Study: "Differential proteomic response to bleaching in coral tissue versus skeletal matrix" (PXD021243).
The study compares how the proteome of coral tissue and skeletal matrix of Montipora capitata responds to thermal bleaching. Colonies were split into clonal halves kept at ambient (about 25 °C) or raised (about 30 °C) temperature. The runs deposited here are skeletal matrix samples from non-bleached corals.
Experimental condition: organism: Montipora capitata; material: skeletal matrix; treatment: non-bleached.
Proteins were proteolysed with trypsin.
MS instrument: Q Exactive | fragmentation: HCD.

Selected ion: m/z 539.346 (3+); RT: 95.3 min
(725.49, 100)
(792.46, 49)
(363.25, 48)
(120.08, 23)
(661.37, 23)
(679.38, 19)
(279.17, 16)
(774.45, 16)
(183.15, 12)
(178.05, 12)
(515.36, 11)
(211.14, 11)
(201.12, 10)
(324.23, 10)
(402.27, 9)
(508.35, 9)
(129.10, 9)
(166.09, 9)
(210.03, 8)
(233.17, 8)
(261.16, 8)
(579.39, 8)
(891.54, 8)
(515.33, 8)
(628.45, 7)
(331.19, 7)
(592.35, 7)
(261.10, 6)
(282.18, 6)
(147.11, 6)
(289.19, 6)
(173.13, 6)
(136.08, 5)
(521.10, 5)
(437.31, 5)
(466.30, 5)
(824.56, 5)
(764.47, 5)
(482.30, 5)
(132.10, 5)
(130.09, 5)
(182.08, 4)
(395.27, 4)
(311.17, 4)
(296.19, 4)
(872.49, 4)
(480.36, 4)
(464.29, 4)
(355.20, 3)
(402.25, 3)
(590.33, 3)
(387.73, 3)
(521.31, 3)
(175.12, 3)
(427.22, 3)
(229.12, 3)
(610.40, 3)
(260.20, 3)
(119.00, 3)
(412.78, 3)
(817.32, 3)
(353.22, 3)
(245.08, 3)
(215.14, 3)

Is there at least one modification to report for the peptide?
Yes. To be listed: cyclisation to pyroglutamate on the N-terminus.

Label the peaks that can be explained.
129.10  y1-18
130.09  y1-17
147.11  y1
183.15  internal PL-28
201.12  y2-17
211.14  internal PL
261.16  b5^2
282.18  internal PLA
289.19  y3
311.17  b3
324.23  internal PLI
331.19  b7-18^2
363.25  y7^2
387.73  b8-18^2
402.27  y4
412.78  y8^2
437.31  internal PLIL
482.30  internal PLASL
508.35  internal PLILA
521.31  b5
579.39  internal PLILAA
592.35  b6
628.45  y6
661.37  b7-18
679.38  b7
725.49  y7
764.47  a8
774.45  b8-18
792.46  b8
824.56  y8
891.54  b9

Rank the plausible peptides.
[Gln->pyro-Glu]-QAKPLASLVPLILAAK, 0.99

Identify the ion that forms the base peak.
The ion at m/z 725.49 is y7, corresponding to the last 7 residues (PLILAAK), charge 1+.

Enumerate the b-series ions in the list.
b3, b5, b6, b7, b8 and b9.

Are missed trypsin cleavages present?
Zero.

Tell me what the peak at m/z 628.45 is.
The ion y6 accounts for m/z 628.45: the last 6 residues (LILAAK), charge 1+.